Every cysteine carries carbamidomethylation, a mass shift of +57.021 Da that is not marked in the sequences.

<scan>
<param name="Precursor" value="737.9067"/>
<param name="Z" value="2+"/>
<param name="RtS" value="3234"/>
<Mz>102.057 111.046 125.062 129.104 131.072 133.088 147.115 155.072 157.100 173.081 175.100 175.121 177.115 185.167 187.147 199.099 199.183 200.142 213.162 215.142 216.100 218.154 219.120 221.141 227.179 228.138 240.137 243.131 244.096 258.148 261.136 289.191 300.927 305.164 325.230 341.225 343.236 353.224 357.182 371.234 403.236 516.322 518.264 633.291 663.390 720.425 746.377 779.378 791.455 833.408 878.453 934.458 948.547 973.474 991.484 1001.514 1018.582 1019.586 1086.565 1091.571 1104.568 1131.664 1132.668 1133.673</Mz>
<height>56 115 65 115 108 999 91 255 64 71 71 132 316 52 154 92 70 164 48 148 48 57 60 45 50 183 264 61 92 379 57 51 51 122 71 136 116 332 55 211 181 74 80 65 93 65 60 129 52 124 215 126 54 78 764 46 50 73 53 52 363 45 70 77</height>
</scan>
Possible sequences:
  GVTIIGTSLDDIDR (90%)
PTMs: none
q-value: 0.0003
Observed mass: 1473.799 Da
Marked peaks: 129.104 a2, 157.100 b2, 175.121 y1, 240.137 b3-H2O, 258.148 b3, 343.236 a4, 353.224 b4-H2O, 371.234 b4, 403.236 y3, 518.264 y4, 633.291 y5, 746.377 y6, 833.408 y7, 934.458 y8, 973.474 y9-H2O, 991.484 y9, 1086.565 y10-H2O, 1104.568 y10
Looks chimeric with: LGEHNIDVLEGNEQFINAAK, 3+, precursor 737.72. Ions: 147.115 y1, 218.154 y2, 289.191 y3, 516.322 y5, 663.390 y6, 779.378 b7, 791.455 y7, 878.453 b8, 1091.571 y10

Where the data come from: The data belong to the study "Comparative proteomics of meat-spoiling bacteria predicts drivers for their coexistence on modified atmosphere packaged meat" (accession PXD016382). Sample conditions: material: bacterial cells; medium: meat simulation medium; time: exponential growth phase. Digestion enzyme: trypsin. Instrument and fragmentation method: Q Exactive HF-X, HCD.